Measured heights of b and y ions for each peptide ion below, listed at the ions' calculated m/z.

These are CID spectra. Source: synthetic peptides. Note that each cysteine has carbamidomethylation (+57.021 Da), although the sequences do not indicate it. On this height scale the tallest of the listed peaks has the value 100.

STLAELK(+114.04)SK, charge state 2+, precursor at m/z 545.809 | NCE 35
	189.087 (9%) <b(2)>
	234.145 (21%) <y(2)>
	295.187 (1%) <y(4)++>
	302.171 (14%) <b(3)>
	359.708 (4%) <y(5)++>
	373.208 (27%) <b(4)>
	395.227 (4%) <y(6)++>
	429.240 (4%) <b(7)++>
	451.769 (96%) <y(7)++>
	472.756 (3%) <b(8)++>
	476.283 (64%) <y(3)>
	502.251 (29%) <b(5)>
	589.367 (63%) <y(4)>
	615.335 (17%) <b(6)>
	718.409 (88%) <y(5)>
	789.446 (100%) <y(6)>
	857.473 (27%) <b(7)>
	902.531 (40%) <y(7)>
	944.505 (11%) <b(8)>

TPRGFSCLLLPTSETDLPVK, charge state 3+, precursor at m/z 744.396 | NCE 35
	343.234 (11%) <y(3)>
	355.209 (1%) <b(3)>
	456.318 (5%) <y(4)>
	460.226 (4%) <b(8)++>
	495.261 (1%) <y(9)++>
	516.768 (32%) <b(9)++>
	543.787 (53%) <y(10)++>
	559.299 (12%) <b(5)>
	571.345 (3%) <y(5)>
	573.310 (64%) <b(10)++>
	600.330 (18%) <y(11)++>
	621.837 (4%) <b(11)++>
	656.872 (1%) <y(12)++>
	672.393 (11%) <y(6)>
	715.877 (6%) <b(13)++>
	780.398 (7%) <b(14)++>
	801.435 (5%) <y(7)>
	806.361 (1%) <b(7)>
	830.922 (6%) <b(15)++>
	888.467 (17%) <y(8)>
	919.445 (7%) <b(8)>
	944.977 (55%) <b(17)++>
	989.515 (3%) <y(9)>
	1032.530 (17%) <b(9)>
	1043.038 (16%) <b(19)++>
	1086.568 (100%) <y(10)>
	1145.614 (34%) <b(10)>
	1199.652 (9%) <y(11)>
	1312.736 (1%) <y(12)>

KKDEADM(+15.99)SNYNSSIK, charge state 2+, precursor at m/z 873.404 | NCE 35
	372.224 (11%) <b(3)>
	434.261 (11%) <y(4)>
	501.267 (11%) <b(4)>
	548.304 (11%) <y(5)>
	572.304 (16%) <b(5)>
	687.331 (84%) <b(6)>
	711.367 (16%) <y(6)>
	743.809 (11%) <b(13)++>
	800.351 (47%) <b(14)++>
	809.357 (100%) <y(14)++>
	825.410 (16%) <y(7)>
	834.366 (11%) <b(7)>
	912.442 (16%) <y(8)>
	1035.441 (11%) <b(9)>
	1059.478 (79%) <y(9)>
	1174.505 (21%) <y(10)>
	1198.505 (11%) <b(10)>
	1245.542 (26%) <y(11)>
	1312.547 (11%) <b(11)>
	1374.584 (26%) <y(12)>
	1399.579 (5%) <b(12)>
	1489.611 (32%) <y(13)>

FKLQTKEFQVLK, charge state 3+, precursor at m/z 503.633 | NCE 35
	147.113 (2%) <y(1)>
	259.160 (2%) <b(4)++>
	260.197 (5%) <y(2)>
	276.171 (12%) <b(2)>
	359.265 (3%) <y(3)>
	373.732 (3%) <b(6)++>
	389.255 (4%) <b(3)>
	438.253 (5%) <b(7)++>
	446.269 (4%) <y(7)++>
	487.324 (6%) <y(4)>
	496.792 (1%) <y(8)++>
	511.787 (1%) <b(8)++>
	517.313 (2%) <b(4)>
	560.822 (5%) <y(9)++>
	575.816 (3%) <b(9)++>
	617.364 (100%) <y(10)++>
	618.361 (91%) <b(5)>
	625.351 (9%) <b(10)++>
	634.392 (12%) <y(5)>
	681.893 (39%) <b(11)++>
	746.456 (5%) <b(6)>
	763.435 (15%) <y(6)>
	875.499 (1%) <b(7)>
	891.530 (2%) <y(7)>
	992.578 (6%) <y(8)>

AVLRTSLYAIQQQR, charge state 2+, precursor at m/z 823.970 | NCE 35
	284.197 (4%) <b(3)>
	303.178 (5%) <y(2)>
	431.236 (10%) <y(3)>
	440.298 (24%) <b(4)>
	452.766 (2%) <b(8)++>
	453.743 (2%) <y(7)++>
	488.285 (2%) <b(9)++>
	541.346 (11%) <b(5)>
	544.827 (1%) <b(10)++>
	559.295 (31%) <y(4)>
	604.325 (3%) <y(10)++>
	608.856 (2%) <b(11)++>
	628.378 (7%) <b(6)>
	672.379 (34%) <y(5)>
	682.376 (15%) <y(11)++>
	736.915 (3%) <b(13)++>
	738.918 (13%) <y(12)++>
	741.462 (21%) <b(7)>
	743.416 (63%) <y(6)>
	788.452 (8%) <y(13)++>
	904.525 (40%) <b(8)>
	906.479 (83%) <y(7)>
	975.562 (61%) <b(9)>
	1019.563 (35%) <y(8)>
	1088.646 (86%) <b(10)>
	1106.595 (66%) <y(9)>
	1207.643 (100%) <y(10)>
	1216.705 (52%) <b(11)>
	1344.763 (22%) <b(12)>
	1472.822 (32%) <b(13)>

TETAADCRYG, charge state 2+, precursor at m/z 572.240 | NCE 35
	231.098 (47%) <b(2)>
	239.103 (7%) <y(2)>
	332.145 (20%) <b(3)>
	371.153 (3%) <y(6)++>
	395.204 (7%) <y(3)>
	403.182 (8%) <b(4)>
	406.671 (1%) <y(7)++>
	453.193 (8%) <b(8)++>
	457.195 (47%) <y(8)++>
	474.219 (18%) <b(5)>
	521.717 (3%) <y(9)++>
	534.724 (42%) <b(9)++>
	555.234 (53%) <y(4)>
	589.246 (11%) <b(6)>
	670.261 (64%) <y(5)>
	741.298 (66%) <y(6)>
	749.277 (4%) <b(7)>
	812.336 (42%) <y(7)>
	905.378 (11%) <b(8)>
	913.383 (100%) <y(8)>

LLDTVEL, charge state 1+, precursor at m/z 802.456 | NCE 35
	342.202 (18%) <b(3)>
	360.213 (1%) <y(3)>
	443.250 (14%) <b(4)>
	461.261 (3%) <y(4)>
	542.318 (100%) <b(5)>
	576.288 (5%) <y(5)>
	671.361 (73%) <b(6)>
	689.372 (2%) <y(6)>

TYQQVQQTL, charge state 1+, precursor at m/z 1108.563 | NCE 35
	393.177 (1%) <b(3)>
	489.267 (8%) <y(4)>
	521.235 (6%) <b(4)>
	588.335 (6%) <y(5)>
	620.304 (38%) <b(5)>
	716.394 (10%) <y(6)>
	748.362 (31%) <b(6)>
	844.452 (15%) <y(7)>
	876.421 (57%) <b(7)>
	977.469 (100%) <b(8)>